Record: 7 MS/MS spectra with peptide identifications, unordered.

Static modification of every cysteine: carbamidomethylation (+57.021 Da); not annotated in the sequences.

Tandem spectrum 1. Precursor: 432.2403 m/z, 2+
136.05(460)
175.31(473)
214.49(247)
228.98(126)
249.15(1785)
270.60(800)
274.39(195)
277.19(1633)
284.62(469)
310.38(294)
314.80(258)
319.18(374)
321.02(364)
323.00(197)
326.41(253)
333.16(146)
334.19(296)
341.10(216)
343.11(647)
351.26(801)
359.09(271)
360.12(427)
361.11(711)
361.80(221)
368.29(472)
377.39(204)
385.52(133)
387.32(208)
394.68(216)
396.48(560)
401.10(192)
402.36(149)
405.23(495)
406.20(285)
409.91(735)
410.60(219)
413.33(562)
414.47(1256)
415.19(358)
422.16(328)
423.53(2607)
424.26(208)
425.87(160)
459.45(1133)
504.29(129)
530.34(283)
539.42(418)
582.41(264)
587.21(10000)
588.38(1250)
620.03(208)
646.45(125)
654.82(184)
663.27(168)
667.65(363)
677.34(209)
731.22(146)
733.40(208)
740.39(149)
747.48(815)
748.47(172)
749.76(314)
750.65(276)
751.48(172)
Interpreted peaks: 175.31 is y1, 459.45 is y4, 530.34 is y5, 587.21 is y6, 277.19 is b2, 334.19 is b3, 405.23 is b4, 733.40 is y7-NH3, 387.32 is b4-H2O, 249.15 is a2, 423.53 is p-H2O 2+, 136.05 is imm Y, 588.38 is y6 13C
Putative IDs:
- LYGAANVR 98%
Cleavages seen: 4 of 7
Neutral mass: 862.466 Da

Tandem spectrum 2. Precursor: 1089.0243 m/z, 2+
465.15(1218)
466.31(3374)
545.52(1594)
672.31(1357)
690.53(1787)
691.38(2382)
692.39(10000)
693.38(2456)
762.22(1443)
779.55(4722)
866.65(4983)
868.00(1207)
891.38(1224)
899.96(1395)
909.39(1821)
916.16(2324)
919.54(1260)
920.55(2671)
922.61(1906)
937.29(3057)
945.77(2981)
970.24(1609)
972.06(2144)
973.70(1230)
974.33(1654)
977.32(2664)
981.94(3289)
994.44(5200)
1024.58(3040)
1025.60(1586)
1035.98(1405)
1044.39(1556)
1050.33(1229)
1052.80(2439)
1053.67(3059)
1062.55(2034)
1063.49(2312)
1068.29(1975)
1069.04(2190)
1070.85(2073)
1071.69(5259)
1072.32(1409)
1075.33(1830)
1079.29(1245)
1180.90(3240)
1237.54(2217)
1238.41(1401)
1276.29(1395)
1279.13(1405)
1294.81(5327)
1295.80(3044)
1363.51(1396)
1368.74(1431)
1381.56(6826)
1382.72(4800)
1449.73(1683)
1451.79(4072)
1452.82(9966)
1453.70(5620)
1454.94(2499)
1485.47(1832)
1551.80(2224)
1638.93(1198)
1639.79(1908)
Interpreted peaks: 466.31 is y4, 692.39 is y6, 779.55 is y7, 937.29 is y9, 1024.58 is y10, 1180.90 is y12, 1237.54 is y13, 1294.81 is y14, 1381.56 is y15, 691.38 is y15 2+, 1452.82 is y16, 1551.80 is y17, 1638.93 is y18, 919.54 is y9-H2O, 920.55 is y9-NH3, 1063.49 is y11-H2O, 922.61 is b11-H2O, 693.38 is y6 13C, 1025.60 is y10 13C, 1238.41 is y13 13C, 1295.80 is y14 13C, 1382.72 is y15 13C, 1453.70 is y16 13C
Putative IDs:
- GPGNVNSVASGGVGSSASPETAFK 99%
Cleavages seen: 12 of 23
Neutral mass: 2176.034 Da

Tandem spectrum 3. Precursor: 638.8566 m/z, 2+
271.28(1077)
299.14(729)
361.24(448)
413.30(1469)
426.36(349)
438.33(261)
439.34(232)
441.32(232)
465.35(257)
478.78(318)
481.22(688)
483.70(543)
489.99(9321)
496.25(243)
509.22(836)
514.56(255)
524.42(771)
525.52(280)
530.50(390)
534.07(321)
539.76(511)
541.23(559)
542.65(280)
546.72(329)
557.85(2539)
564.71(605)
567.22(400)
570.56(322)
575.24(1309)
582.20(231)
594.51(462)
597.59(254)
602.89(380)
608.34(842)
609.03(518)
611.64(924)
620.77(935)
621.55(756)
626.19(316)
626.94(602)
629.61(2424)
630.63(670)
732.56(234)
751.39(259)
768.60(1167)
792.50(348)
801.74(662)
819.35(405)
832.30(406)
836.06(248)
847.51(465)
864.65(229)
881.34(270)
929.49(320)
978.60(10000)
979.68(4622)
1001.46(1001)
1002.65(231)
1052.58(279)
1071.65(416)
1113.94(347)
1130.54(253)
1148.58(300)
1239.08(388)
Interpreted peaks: 413.30 is y3, 541.23 is y4, 768.60 is y6, 881.34 is y7, 978.60 is y8, 489.99 is y8 2+, 1148.58 is y10, 575.24 is y10 2+, 299.14 is b4, 509.22 is b6, 1001.46 is b10, 751.39 is y6-NH3, 847.51 is b9-NH3, 271.28 is a4, 629.61 is p-H2O 2+, 979.68 is y8 13C, 1002.65 is b10 13C
Putative IDs:
- AGGIPLQVQHEK 99%
Cleavages seen: 7 of 11
Neutral mass: 1275.699 Da

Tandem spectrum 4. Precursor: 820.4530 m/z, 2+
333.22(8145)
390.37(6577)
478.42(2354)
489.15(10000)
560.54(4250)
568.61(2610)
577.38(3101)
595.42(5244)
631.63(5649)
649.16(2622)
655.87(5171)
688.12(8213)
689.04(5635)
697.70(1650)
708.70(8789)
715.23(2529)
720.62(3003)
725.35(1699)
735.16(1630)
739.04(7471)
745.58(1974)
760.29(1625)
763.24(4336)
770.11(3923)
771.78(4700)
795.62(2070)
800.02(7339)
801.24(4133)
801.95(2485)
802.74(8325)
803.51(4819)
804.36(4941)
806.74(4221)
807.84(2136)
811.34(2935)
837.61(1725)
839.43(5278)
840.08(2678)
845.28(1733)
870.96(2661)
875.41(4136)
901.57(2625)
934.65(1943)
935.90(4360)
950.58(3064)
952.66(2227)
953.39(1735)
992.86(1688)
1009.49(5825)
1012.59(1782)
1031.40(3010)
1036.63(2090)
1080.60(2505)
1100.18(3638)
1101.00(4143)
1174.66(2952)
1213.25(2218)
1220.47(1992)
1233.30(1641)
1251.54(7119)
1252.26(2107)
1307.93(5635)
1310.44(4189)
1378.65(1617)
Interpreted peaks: 333.22 is y3, 390.37 is y4, 489.15 is y5, 560.54 is y6, 631.63 is y7, 688.12 is y8, 655.87 is y14 2+, 770.11 is y16 2+, 839.43 is b8, 952.66 is b9, 1009.49 is b10, 1080.60 is b11, 1307.93 is b14, 1378.65 is b15, 1012.59 is y11-NH3, 934.65 is b9-H2O, 811.34 is p-H2O 2+
Putative IDs:
- TLDPLAEVLGAAVGASR 99%
Cleavages seen: 10 of 16
Neutral mass: 1638.891 Da

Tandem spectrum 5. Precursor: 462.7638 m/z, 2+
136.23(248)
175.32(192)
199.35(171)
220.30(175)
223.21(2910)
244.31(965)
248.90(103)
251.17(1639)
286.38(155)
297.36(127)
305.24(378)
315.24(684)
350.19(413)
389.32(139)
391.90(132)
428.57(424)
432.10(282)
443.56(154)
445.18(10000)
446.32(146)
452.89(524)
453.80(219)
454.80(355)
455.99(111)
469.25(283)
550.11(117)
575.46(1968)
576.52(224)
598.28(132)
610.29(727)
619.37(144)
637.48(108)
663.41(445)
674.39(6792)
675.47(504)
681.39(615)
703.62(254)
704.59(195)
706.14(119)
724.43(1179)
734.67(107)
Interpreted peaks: 244.31 is y2, 315.24 is y3, 575.46 is y5, 674.39 is y6, 251.17 is b2, 350.19 is b3, 610.29 is b5, 681.39 is b6, 663.41 is b6-H2O, 223.21 is a2, 469.25 is a4, 136.23 is imm Y, 576.52 is y5 13C, 675.47 is y6 13C
Putative IDs:
- SYVFIAPK 99%
Cleavages seen: 4 of 7
Neutral mass: 923.513 Da

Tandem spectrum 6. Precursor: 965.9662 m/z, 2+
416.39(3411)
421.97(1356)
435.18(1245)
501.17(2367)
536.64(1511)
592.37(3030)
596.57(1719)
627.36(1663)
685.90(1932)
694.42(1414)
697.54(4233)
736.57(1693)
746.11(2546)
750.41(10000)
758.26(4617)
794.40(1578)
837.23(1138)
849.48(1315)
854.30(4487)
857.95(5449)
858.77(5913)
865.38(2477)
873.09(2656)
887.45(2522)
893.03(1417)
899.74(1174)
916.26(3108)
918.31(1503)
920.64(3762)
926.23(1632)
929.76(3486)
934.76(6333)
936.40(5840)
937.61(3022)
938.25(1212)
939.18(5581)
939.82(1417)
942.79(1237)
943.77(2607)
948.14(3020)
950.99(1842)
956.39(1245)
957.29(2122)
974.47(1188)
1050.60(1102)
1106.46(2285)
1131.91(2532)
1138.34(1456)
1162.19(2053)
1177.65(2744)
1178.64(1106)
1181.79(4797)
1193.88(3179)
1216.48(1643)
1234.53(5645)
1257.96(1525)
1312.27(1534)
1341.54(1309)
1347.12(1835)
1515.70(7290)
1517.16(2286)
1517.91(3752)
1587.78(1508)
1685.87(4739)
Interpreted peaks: 750.41 is y7, 865.38 is y8, 936.40 is y9, 1106.46 is y11, 1177.65 is y12, 1234.53 is y13, 1515.70 is y16, 758.26 is y16 2+, 857.95 is y18 2+, 416.39 is b4, 697.54 is b7, 1181.79 is b13, 1685.87 is b18, 736.57 is b8-H2O, 957.29 is p-H2O 2+, 1178.64 is y12 13C
Putative IDs:
- TDKAPALGAGLADMSNGDAR 99%
Cleavages seen: 9 of 19
Neutral mass: 1929.918 Da

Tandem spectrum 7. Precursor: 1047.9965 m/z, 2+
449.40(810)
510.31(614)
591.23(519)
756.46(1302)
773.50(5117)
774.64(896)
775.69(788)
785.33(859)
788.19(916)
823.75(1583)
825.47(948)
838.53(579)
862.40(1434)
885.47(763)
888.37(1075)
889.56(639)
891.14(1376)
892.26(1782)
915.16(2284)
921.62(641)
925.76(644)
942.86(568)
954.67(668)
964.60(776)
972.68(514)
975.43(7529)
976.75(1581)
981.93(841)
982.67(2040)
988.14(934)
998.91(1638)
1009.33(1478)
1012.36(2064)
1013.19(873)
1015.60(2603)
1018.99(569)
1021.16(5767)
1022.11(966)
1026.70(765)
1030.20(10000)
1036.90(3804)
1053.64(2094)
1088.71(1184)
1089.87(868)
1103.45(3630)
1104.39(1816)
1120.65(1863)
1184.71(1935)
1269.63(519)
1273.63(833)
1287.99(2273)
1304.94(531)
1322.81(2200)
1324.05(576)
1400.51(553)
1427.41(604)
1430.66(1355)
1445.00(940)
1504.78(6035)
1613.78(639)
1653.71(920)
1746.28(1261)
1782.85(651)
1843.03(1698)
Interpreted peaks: 773.50 is y7, 888.37 is y8, 975.43 is y9, 1088.71 is y10, 1504.78 is y15, 891.14 is y17 2+, 591.23 is b4, 1120.65 is b10, 1322.81 is b12, 756.46 is y7-NH3, 1184.71 is y11-H2O, 1430.66 is y14-NH3, 825.47 is y16-H2O 2+, 774.64 is y7 13C, 889.56 is y8 13C, 1089.87 is y10 13C
Putative IDs:
- QWLYGGSTNISDPTQNDAK 90%
Cleavages seen: 6 of 18
Neutral mass: 2093.978 Da

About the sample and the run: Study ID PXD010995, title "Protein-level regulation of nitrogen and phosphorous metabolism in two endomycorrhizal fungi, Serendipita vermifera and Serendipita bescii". The sample was sourced from Serendipita vermifera MAFF 305830. Peptides were produced with trypsin as the protease. Fragment m/z values are accurate only to about 0.5.